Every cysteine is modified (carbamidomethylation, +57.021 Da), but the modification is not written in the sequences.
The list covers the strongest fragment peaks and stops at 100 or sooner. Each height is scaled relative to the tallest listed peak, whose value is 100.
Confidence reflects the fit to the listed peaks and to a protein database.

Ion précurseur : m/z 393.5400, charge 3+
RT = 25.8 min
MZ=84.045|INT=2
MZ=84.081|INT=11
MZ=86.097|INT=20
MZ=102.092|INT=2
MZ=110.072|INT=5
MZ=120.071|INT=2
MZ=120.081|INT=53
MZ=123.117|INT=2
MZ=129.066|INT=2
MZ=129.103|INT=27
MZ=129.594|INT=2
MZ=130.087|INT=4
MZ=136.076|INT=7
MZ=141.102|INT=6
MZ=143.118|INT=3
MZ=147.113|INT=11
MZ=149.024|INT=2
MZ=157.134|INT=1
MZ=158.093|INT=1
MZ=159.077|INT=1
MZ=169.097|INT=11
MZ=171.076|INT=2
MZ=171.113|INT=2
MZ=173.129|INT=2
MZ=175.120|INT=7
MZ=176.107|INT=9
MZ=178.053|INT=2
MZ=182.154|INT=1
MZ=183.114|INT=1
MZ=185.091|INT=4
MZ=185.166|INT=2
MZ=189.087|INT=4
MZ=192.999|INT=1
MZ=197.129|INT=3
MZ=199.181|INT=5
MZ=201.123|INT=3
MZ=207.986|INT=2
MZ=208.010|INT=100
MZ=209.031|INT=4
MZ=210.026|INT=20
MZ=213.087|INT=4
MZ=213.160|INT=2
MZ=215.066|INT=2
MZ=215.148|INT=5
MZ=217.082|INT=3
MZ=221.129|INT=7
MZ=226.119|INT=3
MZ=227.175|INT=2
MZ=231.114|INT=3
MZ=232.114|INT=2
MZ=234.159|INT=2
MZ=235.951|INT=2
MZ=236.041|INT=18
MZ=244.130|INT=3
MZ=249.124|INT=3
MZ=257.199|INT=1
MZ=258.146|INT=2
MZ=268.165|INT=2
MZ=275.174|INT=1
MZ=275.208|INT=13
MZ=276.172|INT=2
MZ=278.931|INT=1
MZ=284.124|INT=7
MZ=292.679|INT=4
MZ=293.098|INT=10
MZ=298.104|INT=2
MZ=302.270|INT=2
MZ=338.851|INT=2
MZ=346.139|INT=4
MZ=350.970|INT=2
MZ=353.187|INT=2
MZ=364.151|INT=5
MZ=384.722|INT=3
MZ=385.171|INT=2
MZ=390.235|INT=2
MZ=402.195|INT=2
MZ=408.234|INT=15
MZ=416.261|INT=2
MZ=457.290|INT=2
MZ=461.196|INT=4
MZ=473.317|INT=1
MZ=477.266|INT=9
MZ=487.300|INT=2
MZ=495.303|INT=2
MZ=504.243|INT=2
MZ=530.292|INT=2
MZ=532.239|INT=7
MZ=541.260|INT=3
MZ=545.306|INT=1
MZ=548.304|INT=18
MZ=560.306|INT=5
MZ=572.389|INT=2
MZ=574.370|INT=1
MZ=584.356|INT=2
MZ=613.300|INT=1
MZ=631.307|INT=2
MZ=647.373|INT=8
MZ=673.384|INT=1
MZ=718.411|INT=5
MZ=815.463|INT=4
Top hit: FTDPAVASDKK
Certainty: confident
Other contenders: none in contention
Chemical formula: C52H83N13O18; Error: +0.2 ppm; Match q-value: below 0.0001; Organism: Ectocarpus siliculosus; Precursor neutral mass: 1177.598 Da
Peak assignments:
- y1, 147.11
- y2, 275.21
- y3, 390.24
- y4, 477.27
- y5, 548.30
- y6, 647.37
- y7, 718.41
- y8, 815.46
- y8++, 408.23
- b2, 249.12
- b3, 364.15
- b5, 532.24
- b6, 631.31
- y1-H2O, 129.10
- y1-NH3, 130.09
- y2-H2O, 257.20
- y2-NH3++, 129.59
- y5-H2O, 530.29
- b2-H2O, 231.11
- b3-H2O, 346.14
- b6-H2O, 613.30
- a2, 221.13
- a5, 504.24
- int(VAS), 258.15
- int(PAV), 268.17
- int(DPA), 284.12
- int(TDPA), 385.17
- int(ASDK), 402.20
- int(PAVASD), 541.26
- immonium K-NH3, 84.08
- immonium F, 120.08

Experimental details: Sample species: Ectocarpus siliculosus. The sample: strain: Ec32; material: histones from isolated nuclei; extract: acid-extracted histones, SDS-PAGE gel band, protease digest. Enzyme used for proteolysis: trypsin. Acquisition: HCD on Q Exactive HF-X.